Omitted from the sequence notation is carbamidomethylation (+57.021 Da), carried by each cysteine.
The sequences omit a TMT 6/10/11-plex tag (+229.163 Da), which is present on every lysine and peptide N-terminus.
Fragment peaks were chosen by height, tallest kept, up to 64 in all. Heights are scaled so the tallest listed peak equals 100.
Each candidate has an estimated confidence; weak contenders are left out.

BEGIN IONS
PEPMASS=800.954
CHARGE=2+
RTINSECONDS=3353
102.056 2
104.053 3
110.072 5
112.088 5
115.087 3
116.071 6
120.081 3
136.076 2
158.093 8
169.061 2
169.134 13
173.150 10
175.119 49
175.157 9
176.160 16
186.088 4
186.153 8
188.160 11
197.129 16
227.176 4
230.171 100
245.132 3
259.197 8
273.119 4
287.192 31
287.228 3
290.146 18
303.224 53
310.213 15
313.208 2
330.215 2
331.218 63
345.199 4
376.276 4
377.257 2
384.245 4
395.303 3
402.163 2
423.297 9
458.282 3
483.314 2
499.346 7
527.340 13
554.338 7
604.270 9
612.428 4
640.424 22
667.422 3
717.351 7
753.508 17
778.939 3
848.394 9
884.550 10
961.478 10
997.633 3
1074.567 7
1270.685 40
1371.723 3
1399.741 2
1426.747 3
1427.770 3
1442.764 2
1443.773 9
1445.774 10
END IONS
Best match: TPVLLMLGQEDR - almost certain, 99%
Modified residues: only the fixed ones
Chemical formula: C67[13C]4H122N17[15N]O21S
Monoisotopic mass: 1599.8857 Da
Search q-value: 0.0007
Order not fixed by the main ion series: P2-V3, G8-E10
Matched peaks: 230.17 tag ion, 331.22 b1, 303.22 a1, 175.12 y1, 1270.69 y11, 640.42 b4, 290.15 y2, 753.51 b5, 197.13 PV internal, 310.21 PVL internal, 527.34 b3, 169.13 PV-CO internal, 961.48 y8, 884.55 b6, 848.39 y7, 604.27 y5, 423.30 PVLL internal, 158.09 y1-NH3, 1074.57 y9, 717.35 y6, 554.34 PVLLM internal, 499.35 a3, 112.09 Imm-R-NH3, 273.12 y2-NH3, 186.09 GQ internal, 612.43 a4, 227.18 LL internal, 245.13 LM internal, 667.42 PVLLML internal, 997.63 b7, 104.05 Imm-M, 102.06 Imm-E, 402.16 y3-NH3

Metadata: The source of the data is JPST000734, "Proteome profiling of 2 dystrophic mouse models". Source species: Mus musculus. Sample details: strain: C57BL/6 background; material: tibialis anterior muscle; health: mixed: healthy and Duchenne muscular dystrophy models; time: 16 weeks of age; multiplexed genotypes: wild type, mdx, mdx52 (3 mice each); fraction: IEF fraction 43. The proteins were cleaved with trypsin. Acquisition: HCD on Q Exactive.